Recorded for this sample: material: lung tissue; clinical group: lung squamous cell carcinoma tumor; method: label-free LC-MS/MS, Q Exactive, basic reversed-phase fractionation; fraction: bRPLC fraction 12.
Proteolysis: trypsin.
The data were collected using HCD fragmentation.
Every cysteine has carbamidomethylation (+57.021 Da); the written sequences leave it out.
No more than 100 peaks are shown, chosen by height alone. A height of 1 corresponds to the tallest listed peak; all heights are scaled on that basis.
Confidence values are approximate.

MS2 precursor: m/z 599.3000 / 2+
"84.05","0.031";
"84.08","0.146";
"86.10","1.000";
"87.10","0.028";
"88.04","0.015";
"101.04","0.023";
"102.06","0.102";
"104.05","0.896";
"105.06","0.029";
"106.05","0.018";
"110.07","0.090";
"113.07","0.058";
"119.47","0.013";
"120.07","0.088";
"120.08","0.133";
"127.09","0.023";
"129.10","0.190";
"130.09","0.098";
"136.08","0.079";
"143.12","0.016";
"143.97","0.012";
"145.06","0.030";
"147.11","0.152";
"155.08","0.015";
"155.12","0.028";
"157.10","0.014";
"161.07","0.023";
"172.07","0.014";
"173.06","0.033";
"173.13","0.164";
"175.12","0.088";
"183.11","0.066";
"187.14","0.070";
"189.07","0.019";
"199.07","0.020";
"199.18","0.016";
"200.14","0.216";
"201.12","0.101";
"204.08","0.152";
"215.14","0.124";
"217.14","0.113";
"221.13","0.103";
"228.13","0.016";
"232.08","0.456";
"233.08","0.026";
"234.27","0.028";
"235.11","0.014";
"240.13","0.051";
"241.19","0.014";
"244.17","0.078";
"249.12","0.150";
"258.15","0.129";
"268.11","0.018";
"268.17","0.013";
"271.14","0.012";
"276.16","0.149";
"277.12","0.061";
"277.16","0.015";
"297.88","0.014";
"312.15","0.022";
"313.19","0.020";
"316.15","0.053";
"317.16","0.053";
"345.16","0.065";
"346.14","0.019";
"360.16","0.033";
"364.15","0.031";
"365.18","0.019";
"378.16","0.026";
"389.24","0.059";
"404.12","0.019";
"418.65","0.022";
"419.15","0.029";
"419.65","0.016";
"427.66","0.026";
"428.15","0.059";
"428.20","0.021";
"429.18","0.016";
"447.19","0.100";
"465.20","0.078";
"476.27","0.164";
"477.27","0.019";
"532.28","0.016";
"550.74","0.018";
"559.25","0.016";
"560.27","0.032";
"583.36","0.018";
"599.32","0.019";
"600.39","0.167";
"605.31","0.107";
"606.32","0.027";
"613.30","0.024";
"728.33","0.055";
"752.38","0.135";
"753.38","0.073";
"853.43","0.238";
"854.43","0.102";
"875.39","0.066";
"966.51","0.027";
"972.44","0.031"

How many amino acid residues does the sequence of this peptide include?
Peptide length = 10 residues.

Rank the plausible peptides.
1. [Carbamyl]-GMITFESIEK (confidence 90%)

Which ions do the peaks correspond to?
m/z 84.05: imm(E-H2O)
m/z 84.08: imm(K-NH3)
m/z 86.10: imm(L/I)
m/z 87.10: imm(L/I) isotope
m/z 101.04: b1
m/z 102.06: imm(E)
m/z 104.05: imm(M)
m/z 105.06: imm(M) isotope
m/z 120.08: imm(F)
m/z 129.10: y1-H2O
m/z 130.09: y1-NH3
m/z 147.11: y1
m/z 173.13: SI-CO internal
m/z 183.11: SI-H2O internal
m/z 187.14: IT-CO internal
m/z 201.12: SI internal
m/z 204.08: a2
m/z 215.14: IT internal
m/z 221.13: TF-CO internal
m/z 232.08: b2
m/z 233.08: b2 isotope
m/z 249.12: TF internal
m/z 258.15: y2-H2O
m/z 276.16: y2
m/z 277.12: FE internal
m/z 277.16: y2 isotope
m/z 317.16: a3
m/z 345.16: b3
m/z 346.14: FES-H2O internal
m/z 360.16: TFE-H2O internal
m/z 364.15: FES internal
m/z 378.16: TFE internal
m/z 389.24: y3
m/z 465.20: TFES internal
m/z 476.27: y4
m/z 477.27: y4 isotope
m/z 605.31: y5
m/z 606.32: y5 isotope
m/z 752.38: y6
m/z 753.38: y6 isotope
m/z 853.43: y7
m/z 854.43: y7 isotope
m/z 966.51: y8

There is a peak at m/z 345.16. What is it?
m/z 345.16 is identified as b3, representing the first 3 residues (GMI), charge 1+.